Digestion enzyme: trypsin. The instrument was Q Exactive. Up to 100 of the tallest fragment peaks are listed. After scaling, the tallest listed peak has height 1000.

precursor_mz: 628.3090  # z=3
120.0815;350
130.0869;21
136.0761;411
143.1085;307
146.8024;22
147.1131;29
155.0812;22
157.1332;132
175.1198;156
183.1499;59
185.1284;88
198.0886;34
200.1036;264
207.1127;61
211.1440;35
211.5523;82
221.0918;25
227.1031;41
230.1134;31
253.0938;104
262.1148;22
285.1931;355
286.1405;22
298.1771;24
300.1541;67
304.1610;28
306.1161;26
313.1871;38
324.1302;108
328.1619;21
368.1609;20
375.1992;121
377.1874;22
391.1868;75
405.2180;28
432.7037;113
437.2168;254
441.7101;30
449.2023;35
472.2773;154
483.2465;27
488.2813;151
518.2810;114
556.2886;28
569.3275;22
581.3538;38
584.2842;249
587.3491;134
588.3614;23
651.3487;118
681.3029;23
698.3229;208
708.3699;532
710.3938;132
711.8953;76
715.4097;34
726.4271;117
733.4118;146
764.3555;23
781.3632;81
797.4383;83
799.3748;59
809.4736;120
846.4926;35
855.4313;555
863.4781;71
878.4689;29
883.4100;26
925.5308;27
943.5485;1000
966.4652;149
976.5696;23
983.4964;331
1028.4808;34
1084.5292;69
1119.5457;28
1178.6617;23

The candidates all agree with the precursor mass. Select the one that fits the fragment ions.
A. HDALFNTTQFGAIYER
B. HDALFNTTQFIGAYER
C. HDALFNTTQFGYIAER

C, which is HDALFNTTQFGYIAER. b and y ions matched to peaks: 14 for A, 13 for B and 16 for C.

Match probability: 0.99
Matched peaks: 120.0815 = imm(F), 136.0761 = imm(Y), 157.1332 = int AL-CO, 175.1198 = y1, 185.1284 = int AL, 221.0918 = int GY, 230.1134 = int TQ, 253.0938 = b2, 300.1541 = int DAL, 304.1610 = y2, 306.1161 = b3-H2O, 324.1302 = b3, 368.1609 = int FGY, 375.1992 = y3, 391.1868 = b7-H2O++, 437.2168 = b4, 441.7101 = b8-H2O++, 483.2465 = y8-H2O++, 488.2813 = y4, 556.2886 = a5, 584.2842 = b5, 651.3487 = y5, 681.3029 = b6-NH3, 698.3229 = b6, 708.3699 = y6, 781.3632 = b7-H2O, 799.3748 = b7, 855.4313 = y7, 966.4652 = y8-NH3, 983.4964 = y8, 1028.4808 = b9, 1084.5292 = y9
Further peaks fit a co-eluting peptide: AAGIPLSASLLDK (2+, m/z 628.37): 147.1131 = y1, 200.1036 = b3, 313.1871 = b4, 733.4118 = y7, 846.4926 = y8, 943.5485 = y9